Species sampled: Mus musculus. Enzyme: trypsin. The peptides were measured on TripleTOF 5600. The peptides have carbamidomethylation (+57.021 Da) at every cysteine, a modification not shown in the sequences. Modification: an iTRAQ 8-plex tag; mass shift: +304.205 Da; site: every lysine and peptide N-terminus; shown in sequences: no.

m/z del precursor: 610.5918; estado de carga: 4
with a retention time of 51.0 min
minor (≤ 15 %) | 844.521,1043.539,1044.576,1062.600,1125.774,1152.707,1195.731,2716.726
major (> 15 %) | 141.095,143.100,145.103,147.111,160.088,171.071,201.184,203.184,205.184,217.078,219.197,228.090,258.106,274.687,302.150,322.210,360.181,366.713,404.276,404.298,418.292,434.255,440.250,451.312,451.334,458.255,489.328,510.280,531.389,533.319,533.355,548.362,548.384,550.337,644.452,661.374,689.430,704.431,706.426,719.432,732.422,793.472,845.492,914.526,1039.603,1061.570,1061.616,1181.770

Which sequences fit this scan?
VEQALSEVASSLQSSAPK [99%]

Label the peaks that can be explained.
274.687 y2++ | 404.276 b1 | 451.312 y1 | 533.319 b2 | 548.362 y2 | 661.374 b3 | 706.426 y4 | 732.422 b4 | 793.472 y5 | 845.492 b5 | 914.526 b6-H2O | 1043.539 b7-H2O | 1061.570 b7

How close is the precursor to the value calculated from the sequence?
Calculated m/z 610.5942 implies an error of -4.0 ppm.